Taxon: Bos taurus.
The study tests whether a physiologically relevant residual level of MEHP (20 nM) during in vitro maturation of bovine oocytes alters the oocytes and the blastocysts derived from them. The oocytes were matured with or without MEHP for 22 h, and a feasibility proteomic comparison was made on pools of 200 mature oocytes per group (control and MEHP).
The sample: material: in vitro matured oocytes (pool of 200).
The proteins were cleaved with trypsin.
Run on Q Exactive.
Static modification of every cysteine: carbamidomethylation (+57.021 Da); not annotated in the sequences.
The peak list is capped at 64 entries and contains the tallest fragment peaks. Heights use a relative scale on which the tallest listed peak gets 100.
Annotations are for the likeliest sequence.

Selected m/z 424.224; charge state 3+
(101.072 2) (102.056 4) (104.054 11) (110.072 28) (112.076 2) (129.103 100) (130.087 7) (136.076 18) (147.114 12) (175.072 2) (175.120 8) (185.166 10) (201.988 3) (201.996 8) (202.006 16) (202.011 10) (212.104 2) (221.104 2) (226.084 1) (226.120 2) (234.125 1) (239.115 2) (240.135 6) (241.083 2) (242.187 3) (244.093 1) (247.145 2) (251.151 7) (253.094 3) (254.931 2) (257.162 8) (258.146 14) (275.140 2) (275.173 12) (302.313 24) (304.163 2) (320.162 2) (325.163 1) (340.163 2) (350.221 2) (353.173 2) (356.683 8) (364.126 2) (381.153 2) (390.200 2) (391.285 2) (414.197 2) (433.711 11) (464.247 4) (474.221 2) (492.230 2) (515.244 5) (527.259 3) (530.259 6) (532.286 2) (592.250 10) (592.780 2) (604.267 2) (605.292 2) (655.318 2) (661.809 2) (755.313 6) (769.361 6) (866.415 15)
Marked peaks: imm. Q = 101.072, imm. H = 110.072, y1-H2O = 129.103, y1-NH3 = 130.087, imm. Y = 136.076, y1 = 147.114, b2 = 242.187, y2-H2O = 257.162, y2-NH3 = 258.146, y2 = 275.173, PNQ internal = 340.163, QHD internal = 381.153, y3 = 390.200, y7++ = 433.711, y8++ = 515.244, y4 = 527.259, PNQHD internal = 592.250, y5 = 655.318, y6 = 769.361, y7 = 866.415
Rank 1: IKYPNQHDQK - 0.99
Explained intensity: 59%
Cleavages seen: 8 of 9
Protein's organism: Bos taurus
Observed mass: 1269.650 Da